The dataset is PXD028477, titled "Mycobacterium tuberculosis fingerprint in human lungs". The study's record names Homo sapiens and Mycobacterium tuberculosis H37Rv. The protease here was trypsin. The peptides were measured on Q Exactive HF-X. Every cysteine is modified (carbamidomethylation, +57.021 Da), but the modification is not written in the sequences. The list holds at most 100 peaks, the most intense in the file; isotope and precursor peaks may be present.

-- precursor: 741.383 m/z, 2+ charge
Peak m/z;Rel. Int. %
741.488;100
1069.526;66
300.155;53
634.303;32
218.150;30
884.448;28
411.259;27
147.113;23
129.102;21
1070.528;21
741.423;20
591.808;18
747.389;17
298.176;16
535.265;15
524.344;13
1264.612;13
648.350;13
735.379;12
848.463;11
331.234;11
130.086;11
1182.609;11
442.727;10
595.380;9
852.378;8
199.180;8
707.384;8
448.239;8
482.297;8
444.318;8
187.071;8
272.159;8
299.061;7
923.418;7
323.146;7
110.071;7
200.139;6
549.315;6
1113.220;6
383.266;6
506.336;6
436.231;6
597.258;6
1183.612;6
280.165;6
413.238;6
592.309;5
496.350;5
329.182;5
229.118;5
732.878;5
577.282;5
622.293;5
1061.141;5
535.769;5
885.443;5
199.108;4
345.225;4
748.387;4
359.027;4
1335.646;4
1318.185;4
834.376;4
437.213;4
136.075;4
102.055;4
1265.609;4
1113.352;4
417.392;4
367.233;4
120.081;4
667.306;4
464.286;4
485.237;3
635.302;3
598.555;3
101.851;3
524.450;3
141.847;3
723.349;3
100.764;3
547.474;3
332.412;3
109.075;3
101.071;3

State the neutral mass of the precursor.
A neutral mass of 1480.751 Da follows from (m/z − 1.00728) × 2.

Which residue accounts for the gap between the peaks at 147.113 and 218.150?
Taking the difference yields 71.037, in agreement with alanine (A), residue mass 71.037.

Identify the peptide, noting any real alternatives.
{"ADLIGQHIGETEAK": 0.99}

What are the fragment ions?
101.071 imm. Q, 102.055 imm. E, 110.071 imm. H, 129.102 y1-H2O, 130.086 y1-NH3, 147.113 y1, 187.071 b2, 200.139 y2-H2O, 218.150 y2, 229.118 int. DL, 272.159 a3, 300.155 b3, 323.146 int. GQH, 329.182 y3-H2O, 413.238 b4, 436.231 int. IGQH, 437.213 int. HIGE, 442.727 y8²⁺, 448.239 y4, 535.265 y10²⁺, 535.769 y10²⁺+i, 577.282 y5, 591.808 y11²⁺, 592.309 y11²⁺+i, 634.303 y6, 635.302 y6+i, 648.350 y12²⁺, 707.384 a7, 735.379 b7, 747.389 y7, 748.387 y7+i, 848.463 b8, 884.448 y8, 1069.526 y10, 1070.528 y10+i, 1182.609 y11, 1183.612 y11+i, 1264.612 b12, 1265.609 b12+i, 1335.646 b13

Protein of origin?
ESX-3 secretion system protein EccA3 (eccA3, P9WPI3, Mycobacterium tuberculosis), residues 419 to 432.

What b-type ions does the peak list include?
b2, b3, b4, b7, b8, b12 and b13.

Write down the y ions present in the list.
y1, y2, y4, y5, y6, y7, y8, y10, y11 and y12.

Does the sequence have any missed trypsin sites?
No missed cleavages.